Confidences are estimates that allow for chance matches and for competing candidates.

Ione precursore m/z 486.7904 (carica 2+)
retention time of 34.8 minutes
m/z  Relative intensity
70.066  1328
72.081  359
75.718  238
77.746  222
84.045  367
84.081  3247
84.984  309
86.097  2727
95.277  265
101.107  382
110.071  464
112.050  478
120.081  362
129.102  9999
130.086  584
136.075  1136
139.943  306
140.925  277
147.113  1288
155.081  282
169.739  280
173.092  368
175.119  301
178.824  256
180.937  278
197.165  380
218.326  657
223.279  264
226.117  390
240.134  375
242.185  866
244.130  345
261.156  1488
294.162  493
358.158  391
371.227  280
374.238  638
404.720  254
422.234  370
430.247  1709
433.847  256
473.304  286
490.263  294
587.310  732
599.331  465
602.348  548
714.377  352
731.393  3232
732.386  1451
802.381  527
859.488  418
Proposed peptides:
* LKEEVINK, very strong, 99%
Modifications: none; Monoisotopic mass: 971.5651 Da; Intensity explained: 72%; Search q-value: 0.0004; Protein match: Cilia- and flagella-associated protein 36 (Cfap36, Q8C6E0); Position in protein: 336-343; Observed mass: 971.566 Da
Ions assigned: 72.08 = imm V; 84.05 = imm E-H2O; 84.08 = imm K-NH3; 86.10 = imm L/I; 101.11 = imm K; 129.10 = y1-H2O; 130.09 = y1-NH3; 147.11 = y1; 242.19 = b2; 244.13 = y2-NH3; 261.16 = y2; 358.16 = int EEV; 371.23 = b3; 374.24 = y3; 430.25 = y7^2; 473.30 = y4; 599.33 = b5; 602.35 = y5; 714.38 = y6-NH3; 731.39 = y6; 732.39 = y6+i; 859.49 = y7

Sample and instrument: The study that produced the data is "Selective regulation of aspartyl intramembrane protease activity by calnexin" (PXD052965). The origin of the sample is Mus musculus. Conditions of this sample: material: testis; treatment: immunoprecipitation with anti-SPPL2c beads; extract: 0.5% DDM lysate, on-bead tryptic digest. Protease: trypsin. Note that the instrument was Q Exactive HF.